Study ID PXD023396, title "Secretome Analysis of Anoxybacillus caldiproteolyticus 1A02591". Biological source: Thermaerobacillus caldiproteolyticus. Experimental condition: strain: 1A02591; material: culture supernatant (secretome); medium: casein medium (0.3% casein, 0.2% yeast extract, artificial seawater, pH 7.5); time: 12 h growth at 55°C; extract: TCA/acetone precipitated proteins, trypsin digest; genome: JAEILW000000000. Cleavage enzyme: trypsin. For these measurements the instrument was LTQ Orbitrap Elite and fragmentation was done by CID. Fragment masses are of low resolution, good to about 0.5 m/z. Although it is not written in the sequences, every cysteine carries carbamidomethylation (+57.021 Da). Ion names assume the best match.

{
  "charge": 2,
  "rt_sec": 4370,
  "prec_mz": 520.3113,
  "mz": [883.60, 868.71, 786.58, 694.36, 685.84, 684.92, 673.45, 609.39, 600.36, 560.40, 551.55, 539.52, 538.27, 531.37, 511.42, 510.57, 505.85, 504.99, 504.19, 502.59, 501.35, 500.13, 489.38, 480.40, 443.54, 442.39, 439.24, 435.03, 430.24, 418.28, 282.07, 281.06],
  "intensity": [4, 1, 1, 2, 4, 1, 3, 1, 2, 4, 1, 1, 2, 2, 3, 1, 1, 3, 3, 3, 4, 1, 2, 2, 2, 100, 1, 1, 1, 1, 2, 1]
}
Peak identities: 489.38 = y5, 560.40 = y6, 673.45 = y7, 883.60 = y9, 442.39 = y9++, 480.40 = b5, 511.42 = precursor-H2O++
Candidate: GVPIIADGGIK
Estimated confidence: 0.99
Mods: none
Monoisotopic mass: 1038.6073 Da
Error: +0.7 ppm
Backbone bonds with an ion: 4 of 10
Precursor neutral mass: 1038.608 Da
Stretches of unproven order: G1-V2, P3-I4, D7-K11